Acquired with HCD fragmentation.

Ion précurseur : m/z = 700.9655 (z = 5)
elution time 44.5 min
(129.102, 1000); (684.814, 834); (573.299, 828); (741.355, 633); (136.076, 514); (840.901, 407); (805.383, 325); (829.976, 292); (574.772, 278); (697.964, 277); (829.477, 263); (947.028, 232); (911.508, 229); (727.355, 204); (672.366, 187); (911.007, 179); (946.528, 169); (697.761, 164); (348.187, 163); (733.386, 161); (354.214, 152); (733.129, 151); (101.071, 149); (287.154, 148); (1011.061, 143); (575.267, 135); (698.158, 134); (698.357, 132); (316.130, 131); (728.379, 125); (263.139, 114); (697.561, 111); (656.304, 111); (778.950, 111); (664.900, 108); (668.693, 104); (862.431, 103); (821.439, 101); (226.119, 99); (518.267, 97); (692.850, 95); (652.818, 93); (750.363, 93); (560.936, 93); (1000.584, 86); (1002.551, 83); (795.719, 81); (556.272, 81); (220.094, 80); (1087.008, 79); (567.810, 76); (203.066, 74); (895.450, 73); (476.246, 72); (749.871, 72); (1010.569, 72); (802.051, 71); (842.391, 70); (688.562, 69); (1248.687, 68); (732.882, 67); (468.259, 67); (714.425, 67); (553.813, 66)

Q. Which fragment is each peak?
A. 101.071 -> immonium Q | 136.076 -> immonium Y | 203.066 -> y2-NH3 | 220.094 -> y2 | 226.119 -> internal PQ | 287.154 -> y5 2+ | 348.187 -> y3 | 354.214 -> internal PQK | 468.259 -> internal PQKN | 476.246 -> y4 | 556.272 -> y5-NH3 | 560.936 -> b16 3+ | 573.299 -> y5 | 574.772 -> b11 2+ | 656.304 -> b12 2+ | 664.900 -> y12 2+ | 672.366 -> y6 | 684.814 -> b13 2+ | 697.561 -> precursor-NH3 5+ | 697.761 -> precursor-NH3 5+ isotope | 697.964 -> precursor-NH3 5+ 2nd isotope | 714.425 -> y13 2+ | 741.355 -> b14 2+ | 778.950 -> y14 2+ | 805.383 -> b15 2+ | 829.477 -> y15 2+ | 829.976 -> y15 2+ isotope | 840.901 -> b16 2+ | 911.007 -> y16 2+ | 911.508 -> y16 2+ isotope | 946.528 -> y17 2+ | 947.028 -> y17 2+ isotope | 1000.584 -> y9 | 1010.569 -> y18 2+ | 1087.008 -> b20 2+

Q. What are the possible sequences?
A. KM(ox)SGSGRELGEYGLQAYTEVKTVTVKVPQKNS
Confidence: high

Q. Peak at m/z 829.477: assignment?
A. m/z 829.477, ion y15 2+, the last 15 residues (TEVKTVTVKVPQKNS), charge 2+.

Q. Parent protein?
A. Aldehyde dehydrogenase, mitochondrial (ALDH2, P05091), residues 486 to 517.